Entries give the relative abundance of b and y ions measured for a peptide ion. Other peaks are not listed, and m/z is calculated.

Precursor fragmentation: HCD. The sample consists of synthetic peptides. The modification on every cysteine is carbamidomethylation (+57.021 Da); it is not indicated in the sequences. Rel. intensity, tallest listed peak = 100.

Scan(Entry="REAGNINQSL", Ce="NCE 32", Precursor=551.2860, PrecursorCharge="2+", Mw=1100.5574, mz=[132.102, 219.134, 264.630, 286.151, 321.172, 357.188, 378.193, 414.210, 442.223, 461.235, 485.739, 528.253, 641.337, 755.379, 883.438, 970.470], intensity=[20, 39, 3, 4, 8, 8, 13, 8, 28, 2, 8, 100, 76, 74, 40, 6], assignment=["y1", "y2", "b5++", "b2", "b6++", "b3", "b7++", "b4", "b8++", "y4", "b9++", "b5", "b6", "b7", "b8", "b9"])

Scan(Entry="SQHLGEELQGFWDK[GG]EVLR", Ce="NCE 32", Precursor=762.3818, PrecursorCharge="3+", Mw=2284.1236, mz=[175.119, 216.098, 288.203, 353.157, 379.730, 387.271, 391.177, 447.719, 466.241, 511.749, 516.314, 523.262, 530.283, 540.259, 603.817, 652.305, 696.357, 752.899, 758.452, 781.348, 873.479, 894.432, 910.452, 966.994, 1022.490, 1035.524, 1059.558, 1079.512, 1206.627, 1226.580, 1263.648, 1391.707, 1504.791, 1527.686], intensity=[29, 9, 22, 53, 5, 20, 7, 6, 25, 4, 34, 9, 25, 9, 9, 20, 3, 3, 60, 73, 95, 35, 8, 3, 12, 15, 100, 30, 22, 15, 74, 12, 3, 3], assignment=["y1", "b2", "y2", "b3", "y5++", "y3", "b7++", "b8++", "b4", "b9++", "y4", "b5", "y7++", "b10++", "y8++", "b6", "y10++", "y11++", "y5", "b7", "y6", "b8", "y14++", "y15++", "b9", "y16++", "y7", "b10", "y8", "b11", "y9", "y10", "y11", "b13"])

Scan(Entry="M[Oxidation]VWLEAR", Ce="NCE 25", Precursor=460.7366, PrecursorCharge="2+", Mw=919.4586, mz=[175.119, 246.156, 247.111, 337.685, 375.199, 433.190, 488.283, 546.274, 674.362, 773.430], intensity=[3, 13, 21, 3, 14, 14, 35, 2, 100, 9], assignment=["y1", "y2", "b2", "y5++", "y3", "b3", "y4", "b4", "y5", "y6"])

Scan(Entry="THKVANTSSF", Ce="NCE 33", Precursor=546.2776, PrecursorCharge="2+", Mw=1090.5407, mz=[166.086, 239.114, 253.118, 269.161, 326.182, 340.150, 367.209, 376.706, 420.222, 463.738, 466.277, 495.754, 537.314, 651.357, 752.405, 839.437, 853.441, 926.469], intensity=[85, 76, 100, 2, 2, 7, 18, 5, 13, 10, 31, 8, 18, 20, 21, 24, 29, 10], assignment=["y1", "b2", "y2", "b5++", "b6++", "y3", "b3", "b7++", "b8++", "b9++", "b4", "y9++", "b5", "b6", "b7", "b8", "y8", "b9"])

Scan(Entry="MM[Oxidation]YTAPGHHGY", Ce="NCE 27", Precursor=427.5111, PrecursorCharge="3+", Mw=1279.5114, mz=[182.081, 239.103, 257.114, 279.083, 334.151, 369.670, 376.162, 420.193, 442.146, 501.725, 513.220, 543.194, 550.226, 570.242, 575.243, 614.231, 667.295, 738.332, 839.379, 905.364, 1002.443], intensity=[22, 8, 2, 25, 100, 9, 33, 6, 13, 12, 12, 21, 7, 29, 9, 7, 96, 20, 16, 2, 2], assignment=["y1", "y2", "y4++", "b2", "y6++", "y7++", "y3", "y8++", "b3", "y9++", "y4", "b4", "b10++", "y5", "y10++", "b5", "y6", "y7", "y8", "b8", "y9"])

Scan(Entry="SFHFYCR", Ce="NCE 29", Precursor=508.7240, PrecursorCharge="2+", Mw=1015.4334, mz=[175.119, 235.108, 335.150, 372.167, 391.674, 465.208, 498.213, 519.235, 645.281, 782.340], intensity=[4, 3, 4, 20, 100, 7, 29, 3, 73, 30], assignment=["y1", "b2", "y2", "b3", "y5++", "y6++", "y3", "b4", "y4", "y5"])

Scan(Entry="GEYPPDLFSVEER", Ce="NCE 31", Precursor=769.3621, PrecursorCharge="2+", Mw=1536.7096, mz=[175.119, 187.071, 304.162, 350.135, 433.204, 447.187, 532.273, 546.272, 594.798, 619.305, 676.330, 766.373, 879.457, 994.484, 1091.537, 1188.589, 1351.653], intensity=[5, 4, 7, 3, 2, 1, 2, 11, 100, 7, 1, 9, 10, 8, 39, 21, 1], assignment=["y1", "b2", "y2", "b3", "y3", "b4", "y4", "y9++", "y10++", "y5", "y11++", "y6", "y7", "y8", "y9", "y10", "y11"])

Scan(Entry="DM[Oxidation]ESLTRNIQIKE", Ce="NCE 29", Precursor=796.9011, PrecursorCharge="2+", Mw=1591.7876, mz=[148.060, 263.070, 276.155, 389.239, 392.112, 479.144, 482.214, 517.298, 538.756, 592.228, 601.349, 602.785, 630.382, 659.327, 665.870, 723.375, 739.388, 744.425, 849.377, 900.526, 963.420, 1001.574, 1076.504, 1114.658, 1201.690, 1204.563, 1317.647, 1330.733], intensity=[3, 22, 100, 30, 11, 6, 13, 11, 14, 1, 4, 29, 2, 8, 7, 4, 21, 2, 5, 4, 11, 8, 24, 4, 6, 36, 35, 3], assignment=["y1", "b2", "y2", "y3", "b3", "b4", "b8++", "y4", "b9++", "b5", "y10++", "b10++", "y5", "b11++", "y11++", "b12++", "y12++", "y6", "b7", "y7", "b8", "y8", "b9", "y9", "y10", "b10", "b11", "y11"])

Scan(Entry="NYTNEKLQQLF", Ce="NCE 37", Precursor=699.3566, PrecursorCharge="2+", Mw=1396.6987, mz=[166.086, 278.114, 279.170, 379.161, 407.229, 493.204, 496.246, 535.287, 560.275, 622.247, 750.342, 776.466, 863.426, 991.484, 1019.552, 1119.543, 1120.600], intensity=[100, 93, 43, 31, 4, 5, 6, 3, 5, 33, 9, 14, 32, 20, 5, 8, 11], assignment=["y1", "b2", "y2", "b3", "y3", "b4", "b8++", "y4", "b9++", "b5", "b6", "y6", "b7", "b8", "y8", "b9", "y9"])